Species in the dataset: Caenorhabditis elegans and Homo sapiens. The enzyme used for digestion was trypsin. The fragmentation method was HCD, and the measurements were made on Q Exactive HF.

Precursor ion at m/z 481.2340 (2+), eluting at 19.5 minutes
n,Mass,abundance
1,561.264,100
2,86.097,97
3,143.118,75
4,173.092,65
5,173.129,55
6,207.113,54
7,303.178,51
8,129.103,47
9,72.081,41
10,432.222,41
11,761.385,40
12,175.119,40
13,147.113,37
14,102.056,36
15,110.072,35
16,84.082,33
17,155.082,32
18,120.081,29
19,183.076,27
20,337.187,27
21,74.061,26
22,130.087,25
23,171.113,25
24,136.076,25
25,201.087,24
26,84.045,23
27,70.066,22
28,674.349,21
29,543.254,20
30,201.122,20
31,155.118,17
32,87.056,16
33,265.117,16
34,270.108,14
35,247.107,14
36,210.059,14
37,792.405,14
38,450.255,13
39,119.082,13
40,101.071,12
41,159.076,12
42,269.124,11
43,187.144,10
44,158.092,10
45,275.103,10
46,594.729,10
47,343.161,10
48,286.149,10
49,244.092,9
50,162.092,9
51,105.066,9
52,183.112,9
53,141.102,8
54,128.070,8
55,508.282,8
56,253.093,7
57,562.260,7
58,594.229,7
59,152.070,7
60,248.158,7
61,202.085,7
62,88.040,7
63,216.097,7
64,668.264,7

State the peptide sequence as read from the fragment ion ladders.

For the precursor at m/z 481.2340 in charge state 2+, the neutral mass is 960.453 Da.

y series, C-terminal end first, starting from the mass of water plus a proton (19.018):
y1 175.119: +156.101 = R
y2 303.178: +128.059 = Q
y3 432.222: +129.044 = E
y4 561.264: +129.042 = E
y5 674.349: +113.085 = L/I
y6 761.385: +87.036 = S
The whole peptide (MH+) lies 200.08 above the last y ion, matching a gap that could be A + E

The steps fix [gap 200.08]SLEEQR, where a mass stands for residues that they leave open. Read L as L or I.

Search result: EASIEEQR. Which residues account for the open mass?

200.08: EA, 200.080 by calculation
Whole peptide: calculated 960.451 Da, measured 960.453.

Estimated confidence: firm
Ions assigned:
  84.045 imm E-18
  86.097 imm L/I
  101.071 imm Q
  102.056 a1
  158.092 y1-17
  173.092 a2
  175.119 y1
  183.076 b2-18
  201.087 b2
  270.108 b3-18
  286.149 y2-17
  303.178 y2
  432.222 y3
  543.254 y4-18
  561.264 y4
  674.349 y5
  761.385 y6